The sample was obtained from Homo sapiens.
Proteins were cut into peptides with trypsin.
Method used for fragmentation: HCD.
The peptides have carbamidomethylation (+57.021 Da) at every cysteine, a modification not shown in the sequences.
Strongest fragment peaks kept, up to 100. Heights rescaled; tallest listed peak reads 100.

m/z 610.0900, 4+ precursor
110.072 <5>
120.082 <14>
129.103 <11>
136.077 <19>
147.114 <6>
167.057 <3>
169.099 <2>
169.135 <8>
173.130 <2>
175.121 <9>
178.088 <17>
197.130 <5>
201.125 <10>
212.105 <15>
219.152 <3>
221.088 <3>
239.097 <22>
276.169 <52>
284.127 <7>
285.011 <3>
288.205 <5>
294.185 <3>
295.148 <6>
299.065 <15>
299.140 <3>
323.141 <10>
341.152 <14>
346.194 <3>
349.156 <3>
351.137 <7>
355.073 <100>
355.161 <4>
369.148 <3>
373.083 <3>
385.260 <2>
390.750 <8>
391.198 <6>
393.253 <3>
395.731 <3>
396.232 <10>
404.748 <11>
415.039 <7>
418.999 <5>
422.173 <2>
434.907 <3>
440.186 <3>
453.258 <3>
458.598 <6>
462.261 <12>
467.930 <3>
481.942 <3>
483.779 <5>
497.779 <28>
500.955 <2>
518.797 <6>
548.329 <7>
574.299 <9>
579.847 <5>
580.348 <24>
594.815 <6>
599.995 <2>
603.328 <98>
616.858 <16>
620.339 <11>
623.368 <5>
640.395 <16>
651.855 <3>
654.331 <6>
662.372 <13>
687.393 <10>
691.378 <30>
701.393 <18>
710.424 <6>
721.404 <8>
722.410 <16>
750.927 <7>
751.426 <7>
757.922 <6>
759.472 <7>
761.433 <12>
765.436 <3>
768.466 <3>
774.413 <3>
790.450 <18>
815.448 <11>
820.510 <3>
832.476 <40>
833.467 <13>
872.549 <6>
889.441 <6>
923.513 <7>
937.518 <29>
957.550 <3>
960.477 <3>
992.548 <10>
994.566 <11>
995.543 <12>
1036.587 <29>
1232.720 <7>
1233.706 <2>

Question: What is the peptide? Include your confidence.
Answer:
#1 RQKLNPADAPNPVVFVATKDTR (prob. 0.90)

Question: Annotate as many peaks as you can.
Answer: 120.082 [imm(F)], 169.099 [int(PA)], 169.135 [int(PV-28)], 175.121 [y1], 197.130 [int(PV)], 212.105 [int(NP)], 276.169 [y2], 284.127 [int(PAD)], 346.194 [y6^2+], 391.198 [y3], 395.731 [y7^2+], 404.748 [b7^2+], 434.907 [b12^3+], 453.258 [b8-18^2+], 462.261 [b8^2+], 467.930 [b13^3+], 481.942 [y13^3+], 497.779 [b9^2+], 500.955 [b14^3+], 518.797 [y9^2+], 594.815 [b11-17^2+], 599.995 [y17^3+], 603.328 [b11^2+], 616.858 [y11^2+], 620.339 [y5], 623.368 [b5-17], 640.395 [b5], 651.855 [b12^2+], 691.378 [y6], 701.393 [b13^2+], 721.404 [b20^3+], 722.410 [y13^2+], 750.927 [b14^2+], 751.426 [b14^2+ isotope], 757.922 [y14^2+], 790.450 [y7], 815.448 [y15^2+], 923.513 [b8], 937.518 [y8], 994.566 [b9], 1036.587 [y9], 1232.720 [y11]